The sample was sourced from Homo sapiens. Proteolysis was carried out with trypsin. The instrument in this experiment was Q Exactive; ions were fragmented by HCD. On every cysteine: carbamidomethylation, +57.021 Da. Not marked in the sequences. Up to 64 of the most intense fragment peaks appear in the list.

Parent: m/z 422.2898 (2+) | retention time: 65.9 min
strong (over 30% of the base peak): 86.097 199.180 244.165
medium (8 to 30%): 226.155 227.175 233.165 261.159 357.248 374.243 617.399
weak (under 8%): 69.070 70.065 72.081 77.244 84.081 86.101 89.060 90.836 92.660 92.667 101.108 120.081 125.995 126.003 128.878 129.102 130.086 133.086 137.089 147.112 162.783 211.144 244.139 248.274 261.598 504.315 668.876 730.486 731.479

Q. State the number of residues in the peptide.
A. Its length is 7 residues.

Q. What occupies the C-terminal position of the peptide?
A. Lysine (K)

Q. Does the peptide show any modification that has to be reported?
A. Negative.

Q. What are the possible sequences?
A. ILLFLPK - 99%

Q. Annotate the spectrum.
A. [(70.065, "P immonium"), (84.081, "K-NH3 immonium"), (86.097, "L/I immonium"), (101.108, "K immonium"), (120.081, "F immonium"), (129.102, "y1-H2O"), (130.086, "y1-NH3"), (147.112, "y1"), (199.180, "a2"), (211.144, "int(LP)"), (226.155, "y2-H2O"), (227.175, "b2"), (233.165, "int(LF-CO)"), (244.165, "y2"), (261.159, "int(LF)"), (357.248, "y3"), (374.243, "int(LLF)"), (504.315, "y4"), (617.399, "y5"), (730.486, "y6")]

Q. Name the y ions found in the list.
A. y1, y2, y3, y4, y5 and y6.

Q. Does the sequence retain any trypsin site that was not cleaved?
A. None.

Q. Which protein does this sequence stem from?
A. Protein disulfide-isomerase (P4HB, P07237), residues 257 to 263.